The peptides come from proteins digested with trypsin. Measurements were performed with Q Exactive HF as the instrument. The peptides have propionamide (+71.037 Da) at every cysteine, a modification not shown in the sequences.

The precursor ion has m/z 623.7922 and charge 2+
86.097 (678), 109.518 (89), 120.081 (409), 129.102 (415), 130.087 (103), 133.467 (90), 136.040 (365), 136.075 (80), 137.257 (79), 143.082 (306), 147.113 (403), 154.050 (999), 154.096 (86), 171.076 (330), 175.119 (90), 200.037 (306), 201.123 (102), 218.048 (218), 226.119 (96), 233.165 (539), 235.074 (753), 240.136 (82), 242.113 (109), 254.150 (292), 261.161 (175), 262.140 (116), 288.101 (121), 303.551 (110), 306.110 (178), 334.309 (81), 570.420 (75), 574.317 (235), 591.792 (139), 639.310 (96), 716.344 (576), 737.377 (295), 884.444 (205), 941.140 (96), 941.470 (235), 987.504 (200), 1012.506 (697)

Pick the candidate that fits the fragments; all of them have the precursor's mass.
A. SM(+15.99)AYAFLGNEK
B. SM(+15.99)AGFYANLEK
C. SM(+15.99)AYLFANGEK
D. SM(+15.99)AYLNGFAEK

B, that is, SM(+15.99)AGFYANLEK. Count the b and y ions that match: 5 for A, 8 for B, 5 for C and 5 for D.

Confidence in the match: high
Peak identities: b2 (235.074), y9 (1012.506), imm. L/I (86.097), y1-H2O (129.102), imm. F (120.081), y1 (147.113), b2-CH4SO (171.076), y6 (737.377), y8 (941.470), y5 (574.317), y7 (884.444), b3 (306.110), precursor-CH4SO²⁺ (591.792), b3-H2O (288.101), b3-CH4SO (242.113), y1-NH3 (130.087), imm. Y (136.075)